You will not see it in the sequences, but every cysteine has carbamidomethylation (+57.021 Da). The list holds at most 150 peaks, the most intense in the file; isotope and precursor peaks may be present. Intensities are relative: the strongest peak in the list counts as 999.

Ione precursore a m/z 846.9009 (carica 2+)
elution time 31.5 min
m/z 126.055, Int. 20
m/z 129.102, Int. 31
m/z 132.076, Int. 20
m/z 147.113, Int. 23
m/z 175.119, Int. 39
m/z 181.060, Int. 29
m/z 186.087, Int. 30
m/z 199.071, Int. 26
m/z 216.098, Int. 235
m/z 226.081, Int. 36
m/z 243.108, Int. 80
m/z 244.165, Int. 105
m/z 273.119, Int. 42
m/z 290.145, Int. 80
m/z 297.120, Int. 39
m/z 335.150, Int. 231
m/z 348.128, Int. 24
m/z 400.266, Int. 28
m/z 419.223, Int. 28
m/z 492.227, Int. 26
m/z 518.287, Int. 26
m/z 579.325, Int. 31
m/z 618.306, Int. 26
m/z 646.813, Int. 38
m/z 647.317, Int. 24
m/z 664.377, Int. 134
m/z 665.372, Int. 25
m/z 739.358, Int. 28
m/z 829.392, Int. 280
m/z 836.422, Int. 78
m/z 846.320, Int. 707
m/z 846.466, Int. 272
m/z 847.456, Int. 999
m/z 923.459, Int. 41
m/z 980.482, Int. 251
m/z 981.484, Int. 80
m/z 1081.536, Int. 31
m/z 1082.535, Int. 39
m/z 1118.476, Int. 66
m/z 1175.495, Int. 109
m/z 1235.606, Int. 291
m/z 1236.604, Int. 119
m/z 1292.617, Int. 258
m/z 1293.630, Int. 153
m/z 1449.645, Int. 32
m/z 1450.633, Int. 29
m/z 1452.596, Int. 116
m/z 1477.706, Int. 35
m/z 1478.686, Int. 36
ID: SQGQGPGTGSGDTYRPK
Probability correct: 99%
Other possibilities: none
Modifications: none
Chemical formula: C69H109N23O27
Monoisotopic mass: 1691.7863 Da
Explained intensity: 41%
Ions assigned: 129.10 is y1-H2O; 147.11 is y1; 186.09 is int. QG; 199.07 is b2-NH3; 216.10 is b2; 243.11 is int. GQG; 244.17 is y2; 273.12 is b3; 400.27 is y3; 618.31 is y12^2; 646.81 is y13^2; 647.32 is y13^2 M+1; 664.38 is y5; 739.36 is y15^2; 836.42 is y7; 923.46 is y8; 980.48 is y9; 981.48 is y9 M+1; 1081.54 is y10; 1082.54 is y10 M+1; 1235.61 is y12; 1236.60 is y12 M+1; 1292.62 is y13; 1293.63 is y13 M+1; 1449.65 is b15; 1477.71 is y15

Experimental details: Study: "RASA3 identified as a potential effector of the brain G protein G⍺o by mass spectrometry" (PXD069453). This one is from Mus musculus. Recorded for this sample: material: whole brain lysate immunoprecipitate; treatment: anti-Gαo IP, GTPγS; dose: 100 µM nucleotide; extract: gel plug in-gel tryptic digest. For digestion, trypsin was used. The data come from Q Exactive Plus.